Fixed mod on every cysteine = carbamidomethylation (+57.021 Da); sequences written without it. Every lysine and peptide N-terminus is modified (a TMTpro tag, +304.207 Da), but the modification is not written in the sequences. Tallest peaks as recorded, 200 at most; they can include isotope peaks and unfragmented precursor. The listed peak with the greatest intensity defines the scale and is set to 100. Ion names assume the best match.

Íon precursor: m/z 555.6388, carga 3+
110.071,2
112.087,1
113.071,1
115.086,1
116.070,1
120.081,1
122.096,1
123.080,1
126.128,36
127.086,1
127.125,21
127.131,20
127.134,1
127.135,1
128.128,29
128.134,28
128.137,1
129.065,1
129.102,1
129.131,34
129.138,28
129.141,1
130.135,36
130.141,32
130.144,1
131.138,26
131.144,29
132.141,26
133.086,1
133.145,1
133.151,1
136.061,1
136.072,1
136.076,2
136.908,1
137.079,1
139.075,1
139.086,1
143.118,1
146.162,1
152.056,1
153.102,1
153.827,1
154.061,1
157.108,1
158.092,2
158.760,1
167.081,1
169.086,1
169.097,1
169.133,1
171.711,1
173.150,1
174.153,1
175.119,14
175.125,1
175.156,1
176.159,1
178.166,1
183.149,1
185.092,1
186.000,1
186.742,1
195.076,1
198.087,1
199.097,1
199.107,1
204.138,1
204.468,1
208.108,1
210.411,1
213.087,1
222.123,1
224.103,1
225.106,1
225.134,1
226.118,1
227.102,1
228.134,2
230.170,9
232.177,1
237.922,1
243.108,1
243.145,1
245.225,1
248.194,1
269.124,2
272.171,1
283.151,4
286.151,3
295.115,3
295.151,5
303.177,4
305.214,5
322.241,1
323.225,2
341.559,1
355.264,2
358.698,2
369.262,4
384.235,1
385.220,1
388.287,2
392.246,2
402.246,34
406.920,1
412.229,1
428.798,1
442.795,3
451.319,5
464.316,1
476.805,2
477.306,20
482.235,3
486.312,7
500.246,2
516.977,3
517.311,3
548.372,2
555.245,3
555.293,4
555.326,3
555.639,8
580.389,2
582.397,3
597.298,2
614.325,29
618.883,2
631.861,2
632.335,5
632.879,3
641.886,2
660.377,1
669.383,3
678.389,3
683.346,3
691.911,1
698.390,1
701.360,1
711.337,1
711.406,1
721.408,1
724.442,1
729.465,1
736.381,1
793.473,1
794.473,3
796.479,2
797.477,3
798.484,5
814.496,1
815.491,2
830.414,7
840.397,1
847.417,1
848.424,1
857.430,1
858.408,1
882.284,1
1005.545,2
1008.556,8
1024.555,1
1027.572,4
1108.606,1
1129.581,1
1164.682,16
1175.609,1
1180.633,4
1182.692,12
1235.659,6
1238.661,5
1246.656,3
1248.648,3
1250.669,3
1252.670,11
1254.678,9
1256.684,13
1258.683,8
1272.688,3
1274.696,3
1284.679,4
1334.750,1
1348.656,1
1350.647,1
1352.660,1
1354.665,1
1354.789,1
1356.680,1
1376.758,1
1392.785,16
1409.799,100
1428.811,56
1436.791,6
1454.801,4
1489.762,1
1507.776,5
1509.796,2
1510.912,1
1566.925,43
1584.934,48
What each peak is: R-NH3 immonium at 112.087; F immonium at 120.081; reporter at 126.128; reporter at 127.125; reporter at 127.131; reporter at 127.134; reporter at 127.135; reporter at 128.128; reporter at 128.134; reporter at 128.137; reporter at 129.131; reporter at 129.138; reporter at 129.141; reporter at 130.135; reporter at 130.141; reporter at 130.144; reporter at 131.138; reporter at 131.144; reporter at 132.141; reporter at 133.145; reporter at 133.151; y1-H2O at 157.108; y1-NH3 at 158.092; y1 at 175.119; y2-NH3 at 286.151; y2 at 303.177; tag ion at 305.214; b1++ at 369.262; y3-H2O at 384.235; y3-NH3 at 385.220; y3 at 402.246; b2++ at 442.795; b3-H3PO4++ at 477.306; y4-NH3 at 500.246; precursor+++ at 555.639; y5-NH3 at 597.298; y5 at 614.325; b5++ at 632.335; b6-H3PO4++ at 632.879; y6-H3PO4 at 683.346; y7-H3PO4 at 830.414
Rank 1: KFS[Phospho]PDVQR (prob. 0.99)
Molecular formula: C59[13C]14H120N15[15N]4O22P
Explained intensity: 47%
Bonds covered: 6 of 7
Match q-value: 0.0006
From protein: Ubiquitin-conjugating enzyme E2 T (Ube2t, Q9CQ37)
Species: Mus musculus
Observed mass: 1663.895 Da
Residues whose order the peaks leave open: P4-D5

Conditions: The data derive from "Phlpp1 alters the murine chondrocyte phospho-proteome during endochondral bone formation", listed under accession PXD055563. Biological source: Mus musculus. The sample: material: chondrocytes; extract: phosphopeptide enriched (Fe-NTA); fraction: 04. The protease here was trypsin. Analysis was carried out on Orbitrap Fusion Lumos.